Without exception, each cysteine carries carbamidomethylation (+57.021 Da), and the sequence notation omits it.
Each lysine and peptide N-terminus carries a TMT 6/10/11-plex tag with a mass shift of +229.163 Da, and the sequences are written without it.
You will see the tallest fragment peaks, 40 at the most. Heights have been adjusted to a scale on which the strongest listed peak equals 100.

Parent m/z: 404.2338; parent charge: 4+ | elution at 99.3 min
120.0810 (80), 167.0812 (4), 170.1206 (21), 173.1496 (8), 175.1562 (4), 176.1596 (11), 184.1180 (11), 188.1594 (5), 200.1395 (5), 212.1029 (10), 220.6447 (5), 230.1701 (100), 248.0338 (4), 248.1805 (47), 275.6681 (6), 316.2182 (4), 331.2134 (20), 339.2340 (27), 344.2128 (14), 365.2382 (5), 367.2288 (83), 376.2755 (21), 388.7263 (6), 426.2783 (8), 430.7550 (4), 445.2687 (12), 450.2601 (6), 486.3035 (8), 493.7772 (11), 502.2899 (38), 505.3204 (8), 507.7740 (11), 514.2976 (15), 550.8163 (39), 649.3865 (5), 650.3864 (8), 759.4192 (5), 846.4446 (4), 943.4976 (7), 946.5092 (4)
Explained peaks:
intact tag	230.1701
b1	367.2288
imm(F)	120.0810
y7(2+)	550.8163
y6(2+)	502.2899
a1	339.2340
y1	376.2755
y3(2+)	331.2134
b2	514.2976
y5(2+)	445.2687
b1(2+)	184.1180
y6-NH3(2+)	493.7772
internal PN	212.1029
y2	505.3204
a2	486.3035
y4(2+)	388.7263
y4-NH3	759.4192
Peptide: HFPNIDREK
Certainty: 99%
PTMs: only the fixed ones
Bonds covered: 8 of 8
Taxon: Homo sapiens
Measured neutral mass: 1612.906 Da
Residues whose order the peaks leave open: none

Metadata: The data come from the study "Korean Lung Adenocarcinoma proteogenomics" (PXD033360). Material from Homo sapiens was analysed. Conditions of this sample: material: lung tissue; clinical group: never-smoker lung adenocarcinoma without EGFR or ALK alteration; extract: tryptic peptides, high-pH reversed-phase fraction, global proteome; fraction: 23. The proteins had been digested by trypsin. How were the spectra acquired? On Q Exactive, using HCD.